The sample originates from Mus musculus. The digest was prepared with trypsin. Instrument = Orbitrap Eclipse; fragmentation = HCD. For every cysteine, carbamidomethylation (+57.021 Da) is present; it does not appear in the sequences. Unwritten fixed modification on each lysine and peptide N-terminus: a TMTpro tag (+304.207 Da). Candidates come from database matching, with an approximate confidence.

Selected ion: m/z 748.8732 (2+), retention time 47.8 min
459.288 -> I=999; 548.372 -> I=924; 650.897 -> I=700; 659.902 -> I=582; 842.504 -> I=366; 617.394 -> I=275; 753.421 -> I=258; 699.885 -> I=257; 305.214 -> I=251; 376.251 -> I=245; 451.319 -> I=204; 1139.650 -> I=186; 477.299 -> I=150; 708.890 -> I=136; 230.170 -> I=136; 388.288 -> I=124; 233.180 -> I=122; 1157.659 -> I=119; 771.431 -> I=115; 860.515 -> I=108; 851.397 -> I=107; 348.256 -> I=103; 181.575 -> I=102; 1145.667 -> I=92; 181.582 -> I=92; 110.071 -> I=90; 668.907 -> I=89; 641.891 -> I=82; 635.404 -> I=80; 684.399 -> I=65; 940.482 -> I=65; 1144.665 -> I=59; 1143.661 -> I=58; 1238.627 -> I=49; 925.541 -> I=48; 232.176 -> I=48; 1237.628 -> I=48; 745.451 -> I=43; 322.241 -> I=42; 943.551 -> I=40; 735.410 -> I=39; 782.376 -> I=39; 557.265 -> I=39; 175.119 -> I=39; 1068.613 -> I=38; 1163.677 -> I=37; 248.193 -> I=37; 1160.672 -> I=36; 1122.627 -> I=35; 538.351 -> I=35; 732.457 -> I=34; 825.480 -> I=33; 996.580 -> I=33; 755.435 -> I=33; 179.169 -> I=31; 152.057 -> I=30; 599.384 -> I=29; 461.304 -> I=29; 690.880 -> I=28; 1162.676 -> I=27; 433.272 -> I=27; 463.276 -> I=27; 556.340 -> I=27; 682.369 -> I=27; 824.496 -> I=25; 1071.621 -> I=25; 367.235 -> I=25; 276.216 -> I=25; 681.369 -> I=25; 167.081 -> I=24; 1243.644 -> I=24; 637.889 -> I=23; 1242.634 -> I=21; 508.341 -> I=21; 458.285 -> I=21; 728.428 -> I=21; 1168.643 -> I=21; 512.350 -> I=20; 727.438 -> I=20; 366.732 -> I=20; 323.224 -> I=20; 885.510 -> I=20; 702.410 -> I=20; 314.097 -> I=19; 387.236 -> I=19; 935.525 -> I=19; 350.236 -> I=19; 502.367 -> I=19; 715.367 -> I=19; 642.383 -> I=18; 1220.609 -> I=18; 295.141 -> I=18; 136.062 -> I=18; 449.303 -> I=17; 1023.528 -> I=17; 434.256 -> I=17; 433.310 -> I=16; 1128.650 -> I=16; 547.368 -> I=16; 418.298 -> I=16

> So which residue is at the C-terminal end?
K = lysine.

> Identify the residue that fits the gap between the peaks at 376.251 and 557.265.
gap=181.014; residue=threonine (T) with phosphorylation; residue mass=181.014

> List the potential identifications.
AT(ph)PQS(ph)PK
Certainty: 99%

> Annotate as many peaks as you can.
305.214 tag ion, 348.256 a1, 376.251 b1, 433.310 y1-H2O, 451.319 y1, 459.288 b2-H3PO4, 548.372 y2, 556.340 b3-H3PO4, 557.265 b2, 617.394 y3-H3PO4, 684.399 b4-H3PO4, 699.885 p-H3PO4^2, 715.367 y3, 745.451 y4-H3PO4, 782.376 b4, 842.504 y5-H3PO4, 851.397 b5-H3PO4, 940.482 y5

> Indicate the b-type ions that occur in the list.
b1, b2 and b4.

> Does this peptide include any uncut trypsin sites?
Zero.